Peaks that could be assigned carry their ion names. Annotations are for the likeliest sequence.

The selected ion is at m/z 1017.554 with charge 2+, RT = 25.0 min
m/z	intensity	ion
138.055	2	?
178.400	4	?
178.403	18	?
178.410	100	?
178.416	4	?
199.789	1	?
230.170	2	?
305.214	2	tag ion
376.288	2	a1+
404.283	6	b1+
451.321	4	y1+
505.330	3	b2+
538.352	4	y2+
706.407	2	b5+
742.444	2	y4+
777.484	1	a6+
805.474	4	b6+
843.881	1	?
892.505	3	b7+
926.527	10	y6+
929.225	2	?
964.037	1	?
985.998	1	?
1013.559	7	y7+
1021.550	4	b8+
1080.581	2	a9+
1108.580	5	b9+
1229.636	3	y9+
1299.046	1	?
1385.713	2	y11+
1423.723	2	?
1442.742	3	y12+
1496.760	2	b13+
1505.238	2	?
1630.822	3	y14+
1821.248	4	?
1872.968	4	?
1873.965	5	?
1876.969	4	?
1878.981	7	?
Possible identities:
1. (tmtpro)-VTSGGVSESPSGFSK(tmtpro) [very high]
Chemical formula: C76[13C]14H146N18[15N]4O30
Calculated mass: 2033.0926 Da
Explained intensity: 31%
Source protein: Serine/threonine-protein kinase Chk1 (CHEK1, O14757)
Location: 278-292
Precursor neutral mass: 2033.093 Da

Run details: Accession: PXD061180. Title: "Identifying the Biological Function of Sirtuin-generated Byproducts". The sample is from Homo sapiens. Conditions of this sample: strain: HCT116; material: cell lysate; extract: soluble fraction after 48-58 °C heat gradient; multiplexed treatments: water control, O-acetyl-ADP-ribose, ADP-ribose, nicotinamide, NAD, AMP (1 mM each). Proteins were proteolysed with trypsin. Instrument used: Orbitrap Fusion Lumos. Fragmentation used: HCD.